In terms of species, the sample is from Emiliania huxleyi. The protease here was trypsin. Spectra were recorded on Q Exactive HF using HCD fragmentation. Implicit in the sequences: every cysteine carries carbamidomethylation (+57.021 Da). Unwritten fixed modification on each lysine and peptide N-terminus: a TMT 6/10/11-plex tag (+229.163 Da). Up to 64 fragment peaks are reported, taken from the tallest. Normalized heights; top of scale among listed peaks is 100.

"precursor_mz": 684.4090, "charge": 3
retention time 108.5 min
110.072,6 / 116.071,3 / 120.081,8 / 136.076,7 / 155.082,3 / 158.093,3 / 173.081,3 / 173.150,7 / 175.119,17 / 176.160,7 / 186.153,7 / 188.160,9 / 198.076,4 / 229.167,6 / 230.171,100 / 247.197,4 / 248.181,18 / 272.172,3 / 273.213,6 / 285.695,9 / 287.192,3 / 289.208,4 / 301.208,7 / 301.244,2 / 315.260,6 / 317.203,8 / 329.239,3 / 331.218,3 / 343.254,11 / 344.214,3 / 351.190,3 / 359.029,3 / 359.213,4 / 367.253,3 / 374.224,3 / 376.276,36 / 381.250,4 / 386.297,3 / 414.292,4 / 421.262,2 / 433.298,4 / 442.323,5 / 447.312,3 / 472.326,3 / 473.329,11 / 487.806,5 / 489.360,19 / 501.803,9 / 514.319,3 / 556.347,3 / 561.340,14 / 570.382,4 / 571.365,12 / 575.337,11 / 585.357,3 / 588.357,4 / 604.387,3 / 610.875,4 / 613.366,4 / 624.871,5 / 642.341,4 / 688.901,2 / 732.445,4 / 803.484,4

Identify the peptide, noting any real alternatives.
SSKPGSFVAGADIK, 0.99

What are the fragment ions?
| m/z | ion |
|---|---|
| 376.276 | y1 |
| 489.360 | y2 |
| 604.387 | y3 |
| 732.445 | y5 |
| 803.484 | y6 |
| 317.203 | b1 |
| 381.250 | b3 2+ |
| 501.803 | b6 2+ |
| 575.337 | b7 2+ |
| 624.871 | b8 2+ |
| 688.901 | b10 2+ |
| 421.262 | b4-NH3 2+ |
| 289.208 | a1 |
| 120.081 | immonium F |
| 230.171 | cleaved tag |